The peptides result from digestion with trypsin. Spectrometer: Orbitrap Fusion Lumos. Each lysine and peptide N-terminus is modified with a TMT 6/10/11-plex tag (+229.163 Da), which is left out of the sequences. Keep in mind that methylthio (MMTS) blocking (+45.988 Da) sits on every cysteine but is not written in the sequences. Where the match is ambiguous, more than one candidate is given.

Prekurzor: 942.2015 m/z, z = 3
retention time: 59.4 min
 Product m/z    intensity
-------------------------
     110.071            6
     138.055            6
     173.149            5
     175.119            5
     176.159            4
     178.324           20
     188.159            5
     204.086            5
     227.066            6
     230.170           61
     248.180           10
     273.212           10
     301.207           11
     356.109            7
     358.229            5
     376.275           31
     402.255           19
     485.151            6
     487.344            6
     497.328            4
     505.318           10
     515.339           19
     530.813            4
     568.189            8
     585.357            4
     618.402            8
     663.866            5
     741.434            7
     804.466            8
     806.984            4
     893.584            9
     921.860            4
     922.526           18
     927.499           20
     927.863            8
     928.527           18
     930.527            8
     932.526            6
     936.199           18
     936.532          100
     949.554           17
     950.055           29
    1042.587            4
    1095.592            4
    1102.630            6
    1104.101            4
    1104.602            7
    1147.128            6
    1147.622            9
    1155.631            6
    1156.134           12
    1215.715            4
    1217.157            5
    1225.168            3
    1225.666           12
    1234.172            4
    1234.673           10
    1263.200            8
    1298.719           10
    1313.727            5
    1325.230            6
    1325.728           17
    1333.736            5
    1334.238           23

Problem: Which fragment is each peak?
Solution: 376.275 is y(1) +K, 505.318 is y(2) +Q(deam), 618.402 is y(3) +I, 804.466 is y(5) +GE, 932.526 is y(6) +Q, 1102.630 is y(8) +GI, 1215.715 is y(9) +L, 806.984 is y(13)^2, 949.554 is y(15)^2 +RE, 1042.587 is y(17)^2 +AD, 1155.631 is y(19)^2 +PE, 301.207 is b(1) +A, 402.255 is b(2) +T, 515.339 is b(3) +L, 741.434 is b(5) +PE, 927.499 is b(7) +AD, 1104.101 is b(19)^2, 1225.168 is b(21)^2 +IQ(deam), 1147.128 is y(19)-NH3^2, 497.328 is b(3)-H2O, 1095.592 is b(19)-NH3^2, 273.212 is a(1), 487.344 is a(3), 936.199 is parent-H2O^3, 936.532 is parent-NH3^3, 230.170 is tag ion, 950.055 is y(15)^2 M+1, 1104.602 is b(19)^2 M+1, 1147.622 is y(19)-NH3^2 M+1, 1156.134 is y(19)^2 M+1

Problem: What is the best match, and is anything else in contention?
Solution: ATLPEADRERGAILGIQGEIQ(deam)K
Conf.: 99%
Alternatives: -

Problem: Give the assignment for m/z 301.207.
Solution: Ion b(1) is the peak at m/z 301.207: the first residue (A), charge 1+.

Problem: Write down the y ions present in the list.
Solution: y1, y2, y3, y5, y6, y8, y9, y13, y15, y17 and y19.

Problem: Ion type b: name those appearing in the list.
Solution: b1, b2, b3, b5, b7, b19 and b21.